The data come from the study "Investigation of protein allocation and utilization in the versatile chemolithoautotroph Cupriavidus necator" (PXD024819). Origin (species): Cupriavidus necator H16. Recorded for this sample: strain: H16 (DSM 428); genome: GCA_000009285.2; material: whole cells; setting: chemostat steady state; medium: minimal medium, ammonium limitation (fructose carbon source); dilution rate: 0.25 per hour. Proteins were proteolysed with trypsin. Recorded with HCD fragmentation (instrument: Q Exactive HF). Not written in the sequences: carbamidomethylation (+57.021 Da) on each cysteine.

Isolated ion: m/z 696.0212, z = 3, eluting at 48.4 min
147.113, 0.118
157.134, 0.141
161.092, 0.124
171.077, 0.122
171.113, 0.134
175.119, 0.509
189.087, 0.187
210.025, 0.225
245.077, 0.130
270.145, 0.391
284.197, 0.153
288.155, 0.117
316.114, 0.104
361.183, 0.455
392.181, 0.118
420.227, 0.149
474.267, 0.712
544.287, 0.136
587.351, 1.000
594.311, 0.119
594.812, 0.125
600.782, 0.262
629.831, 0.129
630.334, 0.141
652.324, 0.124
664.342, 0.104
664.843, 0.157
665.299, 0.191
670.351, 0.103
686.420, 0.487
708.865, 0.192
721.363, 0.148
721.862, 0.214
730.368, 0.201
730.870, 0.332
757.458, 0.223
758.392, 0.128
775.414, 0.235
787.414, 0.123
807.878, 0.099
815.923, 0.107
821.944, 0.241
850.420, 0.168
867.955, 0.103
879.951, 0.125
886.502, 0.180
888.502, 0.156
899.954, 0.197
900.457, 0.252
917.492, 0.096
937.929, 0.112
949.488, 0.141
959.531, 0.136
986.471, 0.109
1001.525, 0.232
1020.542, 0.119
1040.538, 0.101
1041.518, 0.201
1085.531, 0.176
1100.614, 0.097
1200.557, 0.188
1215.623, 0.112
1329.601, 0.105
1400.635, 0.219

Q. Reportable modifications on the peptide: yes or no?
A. Yes, list oxidation on M5.

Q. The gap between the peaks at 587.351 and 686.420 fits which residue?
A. The match is valine (V): gap 99.069, residue mass 99.068.

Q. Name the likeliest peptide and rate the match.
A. {"STVVM[+15.9949]VTHDVDEAVLLADR": "99%"}

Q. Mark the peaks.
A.
y1	175.119
y3	361.183
y4	474.267
y5	587.351
y6	686.420
y7	757.458
y8	886.502
y9	1001.525
y11	1215.623
y15 2+	850.420
y16 2+	899.954
y17 2+	949.488
b2	189.087
b3	288.155
b10	1085.531
b11	1200.557
b11 2+	600.782
b12	1329.601
b12 2+	665.299
b13	1400.635
y16-CH4SO 2+	867.955
y17-CH4SO 2+	917.492
b2-H2O	171.077
b3-H2O	270.145
a2	161.092
AV internal	171.113
DE internal	245.077
AVL internal	284.197
DEA internal	316.114
y16 2+ iso1	900.457